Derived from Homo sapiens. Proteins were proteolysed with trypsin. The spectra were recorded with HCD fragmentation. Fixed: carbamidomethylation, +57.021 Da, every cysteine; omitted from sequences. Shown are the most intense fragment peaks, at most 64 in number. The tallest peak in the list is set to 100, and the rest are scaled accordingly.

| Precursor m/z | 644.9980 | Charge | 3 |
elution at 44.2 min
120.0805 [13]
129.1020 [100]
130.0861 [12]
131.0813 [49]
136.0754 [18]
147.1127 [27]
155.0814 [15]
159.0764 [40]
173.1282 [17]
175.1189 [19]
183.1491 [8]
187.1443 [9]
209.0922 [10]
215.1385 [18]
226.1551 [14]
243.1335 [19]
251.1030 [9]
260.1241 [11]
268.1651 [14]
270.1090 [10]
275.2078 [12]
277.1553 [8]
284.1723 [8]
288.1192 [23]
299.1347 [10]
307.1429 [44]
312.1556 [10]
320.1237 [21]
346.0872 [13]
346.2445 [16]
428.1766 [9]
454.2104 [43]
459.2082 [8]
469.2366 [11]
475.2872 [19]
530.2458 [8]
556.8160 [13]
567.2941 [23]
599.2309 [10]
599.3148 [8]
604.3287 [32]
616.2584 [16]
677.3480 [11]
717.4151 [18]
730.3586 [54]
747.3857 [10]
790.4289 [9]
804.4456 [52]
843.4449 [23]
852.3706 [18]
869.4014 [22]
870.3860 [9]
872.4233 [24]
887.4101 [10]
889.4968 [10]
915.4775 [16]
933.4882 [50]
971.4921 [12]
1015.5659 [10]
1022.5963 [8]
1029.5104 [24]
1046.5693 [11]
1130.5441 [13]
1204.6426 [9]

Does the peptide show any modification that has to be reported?
Yes, this peptide carries carbamylation on the N-terminus.

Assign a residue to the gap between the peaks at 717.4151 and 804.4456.
The observed gap, 87.0305, agrees with the residue mass of serine (S), 87.0320.

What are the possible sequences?
[Carbamyl]-KVDDDLGTIESLEEAKK, probability 99%

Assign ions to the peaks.
y1 (147.1127); y2 (275.2078); y3 (346.2445); y4 (475.2872); y5 (604.3287); y6 (717.4151); y7 (804.4456); y8 (933.4882); y9 (1046.5693); y11 (1204.6426); b5 (616.2584); b8 (887.4101); y1-H2O (129.1020); y1-NH3 (130.0861); y8-H2O (915.4775); b5-NH3 (599.2309); b8-H2O (869.4014); b8-NH3 (870.3860); internal-DDD (346.0872); internal-ESLE (459.2082)

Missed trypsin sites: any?
Uncut after K1 and K16; total 2.

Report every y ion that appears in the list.
y1, y2, y3, y4, y5, y6, y7, y8, y9 and y11.

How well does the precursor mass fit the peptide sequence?
The calculated m/z equals 644.9969; accordingly, the error equals +1.8 ppm.

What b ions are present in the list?
b5 and b8.